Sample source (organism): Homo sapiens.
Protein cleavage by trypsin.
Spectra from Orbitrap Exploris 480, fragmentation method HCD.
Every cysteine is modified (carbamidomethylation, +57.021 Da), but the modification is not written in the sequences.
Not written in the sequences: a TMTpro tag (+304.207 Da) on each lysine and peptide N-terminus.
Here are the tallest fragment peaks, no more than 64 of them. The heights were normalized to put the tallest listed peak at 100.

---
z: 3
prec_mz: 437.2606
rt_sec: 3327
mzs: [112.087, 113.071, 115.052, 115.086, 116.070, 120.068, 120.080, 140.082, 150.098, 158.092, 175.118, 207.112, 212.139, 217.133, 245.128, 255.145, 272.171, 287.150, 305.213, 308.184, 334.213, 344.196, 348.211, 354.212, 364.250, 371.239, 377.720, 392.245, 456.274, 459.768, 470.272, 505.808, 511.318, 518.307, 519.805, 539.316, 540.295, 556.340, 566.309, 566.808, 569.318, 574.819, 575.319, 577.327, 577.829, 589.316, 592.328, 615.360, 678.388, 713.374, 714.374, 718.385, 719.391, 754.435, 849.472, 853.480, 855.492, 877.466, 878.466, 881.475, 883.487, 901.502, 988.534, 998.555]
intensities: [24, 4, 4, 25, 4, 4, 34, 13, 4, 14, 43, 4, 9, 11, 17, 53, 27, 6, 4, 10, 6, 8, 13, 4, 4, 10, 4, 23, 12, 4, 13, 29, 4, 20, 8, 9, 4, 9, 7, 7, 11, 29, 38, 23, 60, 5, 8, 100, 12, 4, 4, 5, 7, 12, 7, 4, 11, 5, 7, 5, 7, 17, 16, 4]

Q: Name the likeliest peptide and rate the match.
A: {"SFRPFVPR": "high"}

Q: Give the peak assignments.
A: 615.360 y5; 255.145 y2-NH3; 175.118 y1; 120.080 immonium F; 272.171 y2; 112.087 immonium R-NH3; 392.245 b1; 518.307 y4; 245.128 internal PF; 901.502 y7-NH3; 158.092 y1-NH3; 348.211 b3 2+; 470.272 b5 2+; 678.388 b3-NH3; 754.435 y6-NH3; 217.133 internal PF-CO; 371.239 y3; 308.184 y5 2+; 539.316 b2; 519.805 b6 2+; 344.196 internal PFV; 459.768 y7 2+; 511.318 a2; 305.213 tag ion; 377.720 y6-NH3 2+; 354.212 y3-NH3; 364.250 a1

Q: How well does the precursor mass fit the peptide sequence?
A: Since the calculated m/z is 437.2615, the error works out to -2.1 ppm.

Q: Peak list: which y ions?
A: y1, y2, y3, y4, y5 and y7.

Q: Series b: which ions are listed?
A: b1, b2, b3, b5 and b6.